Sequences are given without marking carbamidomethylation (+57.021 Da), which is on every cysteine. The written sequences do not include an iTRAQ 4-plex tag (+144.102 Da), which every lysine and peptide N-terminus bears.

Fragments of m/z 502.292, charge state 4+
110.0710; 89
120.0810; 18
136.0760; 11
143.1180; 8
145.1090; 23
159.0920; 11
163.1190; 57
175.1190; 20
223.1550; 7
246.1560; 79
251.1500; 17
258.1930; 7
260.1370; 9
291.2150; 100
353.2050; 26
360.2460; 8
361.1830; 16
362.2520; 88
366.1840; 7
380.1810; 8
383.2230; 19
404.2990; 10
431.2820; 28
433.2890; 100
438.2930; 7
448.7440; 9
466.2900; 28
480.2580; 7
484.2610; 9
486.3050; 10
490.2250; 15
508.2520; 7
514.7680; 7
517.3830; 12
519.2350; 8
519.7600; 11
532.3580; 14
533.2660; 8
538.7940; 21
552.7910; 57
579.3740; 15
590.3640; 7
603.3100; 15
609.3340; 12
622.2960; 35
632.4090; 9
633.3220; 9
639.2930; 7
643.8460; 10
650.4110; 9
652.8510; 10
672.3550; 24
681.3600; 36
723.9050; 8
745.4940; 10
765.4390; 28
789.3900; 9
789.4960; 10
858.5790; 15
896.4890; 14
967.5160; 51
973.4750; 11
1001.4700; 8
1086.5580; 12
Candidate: AHLLADMAHISGLVAAK (99%)
Mods: only the fixed ones; Explained intensity: 59%; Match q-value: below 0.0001; Measured neutral mass: 2005.139 Da
Peak labels:
- 110.0710: immonium H
- 145.1090: whole tag
- 223.1550: int(HL-CO)
- 251.1500: int(HL)
- 291.2150: y1
- 353.2050: b2
- 362.2520: y2
- 383.2230: b6++
- 433.2890: y3
- 438.2930: a3
- 448.7440: b7++
- 466.2900: b3
- 484.2610: b8++
- 532.3580: y4
- 552.7910: b9++
- 579.3740: b4
- 609.3340: b10++
- 643.8460: b11-H2O++
- 650.4110: b5
- 652.8510: b11++
- 672.3550: b12-H2O++
- 681.3600: b12++
- 765.4390: b6
- 789.4960: y7
- 967.5160: b8
- 1086.5580: b9-H2O

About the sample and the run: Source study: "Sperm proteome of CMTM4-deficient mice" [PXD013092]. The biological source of the sample is Mus musculus. Conditions of this sample: material: sperm; itraq mix: Cmtm4 knockout and wild type. Protein digestion was performed with trypsin. Note that the instrument was Q Exactive.